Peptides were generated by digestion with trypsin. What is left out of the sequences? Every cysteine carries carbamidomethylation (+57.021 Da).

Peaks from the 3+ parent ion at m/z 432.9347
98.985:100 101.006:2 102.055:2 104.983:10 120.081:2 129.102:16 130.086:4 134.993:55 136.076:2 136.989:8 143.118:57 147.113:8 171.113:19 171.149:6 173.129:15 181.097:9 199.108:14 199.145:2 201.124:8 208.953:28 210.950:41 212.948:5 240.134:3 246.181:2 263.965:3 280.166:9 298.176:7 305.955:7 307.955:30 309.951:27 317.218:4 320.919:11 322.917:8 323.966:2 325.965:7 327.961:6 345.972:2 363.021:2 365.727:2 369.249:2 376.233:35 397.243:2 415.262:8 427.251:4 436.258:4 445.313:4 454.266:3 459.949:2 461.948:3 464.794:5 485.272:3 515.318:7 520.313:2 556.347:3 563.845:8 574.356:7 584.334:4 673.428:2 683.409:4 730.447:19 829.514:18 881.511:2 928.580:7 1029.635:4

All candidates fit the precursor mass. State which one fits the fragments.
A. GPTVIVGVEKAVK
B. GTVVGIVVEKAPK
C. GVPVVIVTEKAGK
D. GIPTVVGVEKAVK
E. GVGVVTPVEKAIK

Option D: GIPTVVGVEKAVK. Match counts for b and y ions: 10 for A, 1 for B, 1 for C, 16 for D and 1 for E.

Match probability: 99%
Interpreted peaks: y1 (147.11) | y2 (246.18) | y3 (317.22) | y4 (445.31) | y5 (574.36) | y6 (673.43) | y7 (730.45) | y7 2+ (365.73) | y8 (829.51) | y8 2+ (415.26) | y9 (928.58) | y9 2+ (464.79) | y10 (1029.64) | y10 2+ (515.32) | y11 2+ (563.85) | y11 3+ (376.23) | b2 (171.11) | y1-H2O (129.10) | y1-NH3 (130.09) | y5-H2O (556.35) | a2 (143.12) | internal PTV-H2O (280.17) | internal PTV (298.18) | internal PTVV (397.24) | internal PTVVG (454.27) | imm(E) (102.06)